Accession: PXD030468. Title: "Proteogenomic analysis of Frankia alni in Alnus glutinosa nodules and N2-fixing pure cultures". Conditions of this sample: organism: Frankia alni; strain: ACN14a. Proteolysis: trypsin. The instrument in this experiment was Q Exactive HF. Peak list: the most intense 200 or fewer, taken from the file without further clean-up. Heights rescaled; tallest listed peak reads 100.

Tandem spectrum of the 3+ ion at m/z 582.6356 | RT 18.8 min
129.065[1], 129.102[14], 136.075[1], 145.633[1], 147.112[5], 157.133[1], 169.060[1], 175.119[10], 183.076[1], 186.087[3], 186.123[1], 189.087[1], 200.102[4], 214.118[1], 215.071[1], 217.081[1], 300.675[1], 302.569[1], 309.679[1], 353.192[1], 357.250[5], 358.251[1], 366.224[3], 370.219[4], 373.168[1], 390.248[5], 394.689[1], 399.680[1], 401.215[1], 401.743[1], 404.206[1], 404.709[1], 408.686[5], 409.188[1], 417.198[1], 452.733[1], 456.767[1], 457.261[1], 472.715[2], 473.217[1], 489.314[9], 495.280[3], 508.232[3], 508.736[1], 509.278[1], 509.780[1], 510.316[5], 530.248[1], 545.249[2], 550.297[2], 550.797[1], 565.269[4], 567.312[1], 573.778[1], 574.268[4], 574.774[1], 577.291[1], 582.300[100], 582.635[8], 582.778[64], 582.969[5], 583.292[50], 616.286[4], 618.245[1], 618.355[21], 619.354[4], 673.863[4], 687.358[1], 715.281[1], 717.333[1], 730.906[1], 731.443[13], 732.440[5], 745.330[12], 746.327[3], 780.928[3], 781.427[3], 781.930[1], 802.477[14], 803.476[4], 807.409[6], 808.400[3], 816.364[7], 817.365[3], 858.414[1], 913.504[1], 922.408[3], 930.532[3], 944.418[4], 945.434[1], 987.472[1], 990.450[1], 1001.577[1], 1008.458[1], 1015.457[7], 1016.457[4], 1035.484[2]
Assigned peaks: y1 +R (175.119); y3 +SK (390.248); y4 +V (489.314); y5 +E (618.355); y5^2+ (309.679); y6 +I (731.443); y6^2+ (366.224); y7 +A (802.477); y7^2+ (401.743); y8 +Q (930.532); y9 +A (1001.577); b4 (545.249); b5 +A (616.286); b6 +E (745.330); b6^2+ (373.168); b7 +A (816.364); b7^2+ (408.686); b8 +Q (944.418); b8^2+ (472.715); b9 +A (1015.457); b9^2+ (508.232); y5-H2O^2+ (300.675); y8-NH3 (913.504); y8-H2O^2+ (456.767); y8-NH3^2+ (457.261); b7-H2O^2+ (399.680); a6 (717.333); a9 (987.472); precursor^3+ (582.635); AQ internal (200.102); b7^2+ M+1 (409.188); b8^2+ M+1 (473.217); b9^2+ M+1 (508.736); precursor^3+ M+1 (582.969); y5 M+1 (619.354); y6 M+1 (732.440); y7 M+1 (803.476); b7 M+1 (817.365); b9 M+1 (1016.457)
Candidates:
1) MRQEAEAQAIEVSKR, probability 99%
Modified residues: none | Chemical formula: C71H124N24O25S | Monoisotopic mass: 1744.8890 Da | Error: -2.3 ppm | Explained intensity: 35%